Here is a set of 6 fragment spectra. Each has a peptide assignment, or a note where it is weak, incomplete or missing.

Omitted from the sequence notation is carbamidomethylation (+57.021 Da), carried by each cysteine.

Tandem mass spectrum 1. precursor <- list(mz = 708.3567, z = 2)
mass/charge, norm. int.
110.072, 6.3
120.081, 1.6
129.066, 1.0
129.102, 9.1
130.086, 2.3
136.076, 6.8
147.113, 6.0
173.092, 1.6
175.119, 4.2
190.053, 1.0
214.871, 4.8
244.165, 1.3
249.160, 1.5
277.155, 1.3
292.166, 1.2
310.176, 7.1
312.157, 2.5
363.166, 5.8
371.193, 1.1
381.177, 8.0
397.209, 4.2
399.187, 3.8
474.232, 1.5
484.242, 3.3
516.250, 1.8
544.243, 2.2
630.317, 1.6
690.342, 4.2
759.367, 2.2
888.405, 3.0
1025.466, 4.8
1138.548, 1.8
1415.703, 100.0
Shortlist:
1) IYLHEEGVPSDR as its M+1 isotope - 95%
From protein: Major facilitator superfamily (MFS) profile domain-containing protein (LOC100825841, I1I5R4)
Protein positions: 440-451
Stretches of unproven order: I1-Y2, G7-V8, P9-D11
Identified fragments: 175.119 y1 | 474.232 y4 | 630.317 y6 | 759.367 y7 | 888.405 y8 | 1025.466 y9 | 1138.548 y10 | 277.155 b2 | 249.160 a2 | 110.072 imm. H | 136.076 imm. Y

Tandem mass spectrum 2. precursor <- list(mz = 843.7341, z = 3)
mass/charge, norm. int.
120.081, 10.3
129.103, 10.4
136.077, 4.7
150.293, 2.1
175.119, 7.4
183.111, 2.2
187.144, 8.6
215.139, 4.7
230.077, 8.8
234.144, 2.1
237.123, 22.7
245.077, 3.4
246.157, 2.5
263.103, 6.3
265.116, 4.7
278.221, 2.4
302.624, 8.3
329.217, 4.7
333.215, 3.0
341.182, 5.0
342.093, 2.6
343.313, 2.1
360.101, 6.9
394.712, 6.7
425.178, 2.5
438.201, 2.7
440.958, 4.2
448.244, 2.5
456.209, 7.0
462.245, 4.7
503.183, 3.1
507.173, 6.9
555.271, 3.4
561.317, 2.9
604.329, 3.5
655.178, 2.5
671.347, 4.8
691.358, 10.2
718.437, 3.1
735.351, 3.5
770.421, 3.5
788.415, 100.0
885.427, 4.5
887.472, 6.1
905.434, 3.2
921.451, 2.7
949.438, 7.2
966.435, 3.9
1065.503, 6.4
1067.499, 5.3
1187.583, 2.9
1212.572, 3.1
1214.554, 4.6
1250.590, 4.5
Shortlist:
1) N[+0.9840]NAGFPHNIVFDEDAVPSGVDVSK - 50%
2) NN[+0.9840]AGFPHNIVFDEDAVPSGVDVSK - 40%
Too few site-determining ions to place the modification firmly.
From protein: Plastocyanin (LOC100827604, I1H252)
Protein positions: 90-113
Identified fragments for the leading candidate: 234.144 y2 | 333.215 y3 | 448.244 y4 | 604.329 y6 | 691.358 y7 | 788.415 y8 | 394.712 y8(2+) | 887.472 y9 | 230.077 b2 | 966.435 b9 | 1065.503 b10 | 1212.572 b11 | 129.103 y1-H2O | 245.077 internal DE | 263.103 internal FD | 341.182 internal VPSG | 342.093 internal DED-H2O | 360.101 internal DED | 456.209 internal PSGVD | 462.245 internal PHNI | 507.173 internal FDED | 561.317 internal PHNIV | 120.081 imm. F

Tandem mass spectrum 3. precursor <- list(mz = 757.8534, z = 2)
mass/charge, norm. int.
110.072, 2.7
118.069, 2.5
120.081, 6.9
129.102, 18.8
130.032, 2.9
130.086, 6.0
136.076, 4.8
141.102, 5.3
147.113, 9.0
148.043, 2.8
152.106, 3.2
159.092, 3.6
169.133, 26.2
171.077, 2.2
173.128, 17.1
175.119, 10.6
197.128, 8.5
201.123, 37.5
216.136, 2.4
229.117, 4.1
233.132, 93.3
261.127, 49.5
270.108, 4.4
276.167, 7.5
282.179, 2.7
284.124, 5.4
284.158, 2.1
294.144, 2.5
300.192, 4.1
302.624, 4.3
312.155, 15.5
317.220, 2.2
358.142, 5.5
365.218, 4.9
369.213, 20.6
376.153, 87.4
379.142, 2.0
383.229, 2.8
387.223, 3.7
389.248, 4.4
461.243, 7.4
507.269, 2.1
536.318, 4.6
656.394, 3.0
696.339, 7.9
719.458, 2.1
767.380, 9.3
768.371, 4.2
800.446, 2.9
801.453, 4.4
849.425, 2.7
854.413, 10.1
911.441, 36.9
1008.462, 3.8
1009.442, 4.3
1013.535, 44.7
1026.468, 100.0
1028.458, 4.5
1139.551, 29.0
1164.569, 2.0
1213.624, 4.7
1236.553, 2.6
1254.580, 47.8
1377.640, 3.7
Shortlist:
1) M[+15.9949]IDIN[+0.9840]GSACFLTR - 99%
From protein: Aminomethyltransferase (LOC100824957, I1J202)
Protein positions: 214-226
Stretches of unproven order: M1-I2, A8-C9
Identified fragments: 175.119 y1 | 276.167 y2 | 389.248 y3 | 536.318 y4 | 767.380 y6 | 854.413 y7 | 911.441 y8 | 1026.468 y9 | 1139.551 y10 | 1254.580 y11 | 261.127 b2 | 376.153 b3 | 1008.462 y9-H2O | 1009.442 y9-NH3 | 197.128 b2-CH4SO | 312.155 b3-CH4SO | 358.142 b3-H2O | 233.132 a2 | 201.123 internal ID-CO | 229.117 internal ID | 379.142 internal ACF | 120.081 imm. F

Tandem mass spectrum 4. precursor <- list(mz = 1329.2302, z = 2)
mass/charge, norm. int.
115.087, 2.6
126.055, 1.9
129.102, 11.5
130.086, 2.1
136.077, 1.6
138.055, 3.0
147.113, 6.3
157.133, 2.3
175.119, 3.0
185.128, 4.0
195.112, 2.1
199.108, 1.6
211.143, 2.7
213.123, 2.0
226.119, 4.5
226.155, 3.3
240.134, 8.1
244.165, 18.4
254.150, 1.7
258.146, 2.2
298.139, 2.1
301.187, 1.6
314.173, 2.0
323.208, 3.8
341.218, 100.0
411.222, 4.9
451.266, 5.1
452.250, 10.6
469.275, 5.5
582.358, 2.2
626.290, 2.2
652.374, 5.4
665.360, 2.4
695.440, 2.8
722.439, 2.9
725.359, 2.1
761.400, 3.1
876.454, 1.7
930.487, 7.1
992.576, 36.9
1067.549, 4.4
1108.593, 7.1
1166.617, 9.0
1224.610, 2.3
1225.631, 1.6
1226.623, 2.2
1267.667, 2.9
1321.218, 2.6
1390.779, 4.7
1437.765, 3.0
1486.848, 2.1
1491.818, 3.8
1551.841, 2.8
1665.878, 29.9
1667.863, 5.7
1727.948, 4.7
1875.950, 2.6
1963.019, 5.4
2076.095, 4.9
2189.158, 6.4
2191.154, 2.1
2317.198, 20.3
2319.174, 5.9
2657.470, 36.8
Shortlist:
1) AIEKPIYN[+0.9840]HVTGLLDPAELIQPPK - 95%
From protein: Phosphoribulokinase (LOC100837995, I1ICV8)
Protein positions: 150-173
Stretches of unproven order: A1-I2, P5-N8, G12-L13, L14-D15, P16-E18
Identified fragments: 147.113 y1 | 244.165 y2 | 341.218 y3 | 469.275 y4 | 582.358 y5 | 695.440 y6 | 992.576 y9 | 1390.779 y13 | 1491.818 y14 | 1727.948 y16 | 1108.593 y20(2+) | 185.128 b2 | 314.173 b3 | 930.487 b8 | 1067.549 b9 | 1166.617 b10 | 1267.667 b11 | 1437.765 b13 | 1665.878 b15 | 1963.019 b18 | 2076.095 b19 | 2189.158 b20 | 2317.198 b21 | 129.102 y1-H2O | 130.086 y1-NH3 | 226.155 y2-H2O | 323.208 y3-H2O | 451.266 y4-H2O | 452.250 y4-NH3 | 157.133 a2 | 195.112 internal PP | 211.143 internal PI | 226.119 internal QP | 240.134 internal EK-H2O | 258.146 internal EK | 298.139 internal PAE | 411.222 internal PAEL | 626.290 internal PIYN[+0.9840]H | 725.359 internal PIYN[+0.9840]HV | 136.077 imm. Y

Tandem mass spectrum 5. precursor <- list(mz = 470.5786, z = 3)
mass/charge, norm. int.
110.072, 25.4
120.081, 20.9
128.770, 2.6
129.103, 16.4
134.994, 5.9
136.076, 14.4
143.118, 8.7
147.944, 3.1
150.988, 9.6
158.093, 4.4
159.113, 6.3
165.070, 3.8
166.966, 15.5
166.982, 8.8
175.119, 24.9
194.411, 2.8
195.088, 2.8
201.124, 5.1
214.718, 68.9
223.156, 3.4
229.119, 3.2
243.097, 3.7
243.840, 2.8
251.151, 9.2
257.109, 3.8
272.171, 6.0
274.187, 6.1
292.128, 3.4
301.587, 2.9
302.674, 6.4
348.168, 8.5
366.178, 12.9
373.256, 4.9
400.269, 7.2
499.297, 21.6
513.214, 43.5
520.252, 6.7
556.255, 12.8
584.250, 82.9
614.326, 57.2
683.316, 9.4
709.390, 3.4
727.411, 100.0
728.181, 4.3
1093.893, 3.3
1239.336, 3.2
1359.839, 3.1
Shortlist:
1) HLDM[+15.9949]AVLDGS[-18.0106]VVR - 85%
From protein: Uncharacterized protein (LOC100827723, I1IQE0)
Protein positions: 181-193
Stretches of unproven order: H1-L2, G9-S10
Identified fragments: 175.119 y1 | 274.187 y2 | 373.256 y3 | 499.297 y5 | 614.326 y6 | 727.411 y7 | 251.151 b2 | 366.178 b3 | 513.214 b4 | 257.109 b4(2+) | 584.250 b5 | 683.316 b6 | 158.093 y1-NH3 | 348.168 b3-H2O | 520.252 b5-CH4SO | 223.156 a2 | 556.255 a5 | 201.124 internal LD-CO | 229.119 internal LD | 110.072 imm. H

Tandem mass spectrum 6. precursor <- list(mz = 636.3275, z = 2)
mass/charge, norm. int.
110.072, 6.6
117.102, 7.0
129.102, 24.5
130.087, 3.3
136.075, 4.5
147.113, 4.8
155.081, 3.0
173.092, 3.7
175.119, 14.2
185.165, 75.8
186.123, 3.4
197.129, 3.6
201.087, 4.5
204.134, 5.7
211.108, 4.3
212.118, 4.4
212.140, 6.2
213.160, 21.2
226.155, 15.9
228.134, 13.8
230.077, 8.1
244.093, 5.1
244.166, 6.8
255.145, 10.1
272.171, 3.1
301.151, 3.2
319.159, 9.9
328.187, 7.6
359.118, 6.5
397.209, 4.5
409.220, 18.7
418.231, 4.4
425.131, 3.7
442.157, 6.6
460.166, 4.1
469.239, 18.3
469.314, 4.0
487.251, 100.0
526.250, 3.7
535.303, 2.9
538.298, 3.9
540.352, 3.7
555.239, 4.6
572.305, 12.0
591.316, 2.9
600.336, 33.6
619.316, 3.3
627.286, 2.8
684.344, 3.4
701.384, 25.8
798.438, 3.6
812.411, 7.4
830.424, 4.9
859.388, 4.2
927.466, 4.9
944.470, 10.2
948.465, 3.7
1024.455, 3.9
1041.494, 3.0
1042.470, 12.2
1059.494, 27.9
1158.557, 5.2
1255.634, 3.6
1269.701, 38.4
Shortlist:
1) IVDNETIS[-18.0106]VDGK - 90%
From protein: Glyceraldehyde-3-phosphate dehydrogenase (LOC100829538, A0A0Q3LKL4)
Protein positions: 140-151
Stretches of unproven order: none
Identified fragments: 147.113 y1 | 204.134 y2 | 319.159 y3 | 418.231 y4 | 487.251 y5 | 600.336 y6 | 701.384 y7 | 830.424 y8 | 944.470 y9 | 1059.494 y10 | 1158.557 y11 | 213.160 b2 | 328.187 b3 | 129.102 y1-H2O | 130.087 y1-NH3 | 186.123 y2-H2O | 301.151 y3-H2O | 469.239 y5-H2O | 812.411 y8-H2O | 1041.494 y10-H2O | 1042.470 y10-NH3 | 185.165 a2 | 230.077 internal DN | 244.093 internal NE | 359.118 internal DNE | 397.209 internal IS[-18.0106]VD | 460.166 internal DNET

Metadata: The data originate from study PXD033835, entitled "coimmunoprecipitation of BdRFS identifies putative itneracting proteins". The material is from Brachypodium distachyon. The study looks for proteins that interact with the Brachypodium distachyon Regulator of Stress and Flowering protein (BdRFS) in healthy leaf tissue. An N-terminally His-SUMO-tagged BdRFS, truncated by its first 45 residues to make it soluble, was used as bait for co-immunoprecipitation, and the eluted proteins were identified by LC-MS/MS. Co-IP eluates run briefly on 12.5% SDS-PAGE, excised as single band, reduced, alkylated, in-gel trypsin digested; nanoLC on C18 PepMap 25 cm, 30 min gradient; Q Exactive HF-X top-15 DDA with HCD. Proteins were digested with trypsin. Fragment m/z values are singly charged equivalents where a charge could be assigned, and as recorded otherwise.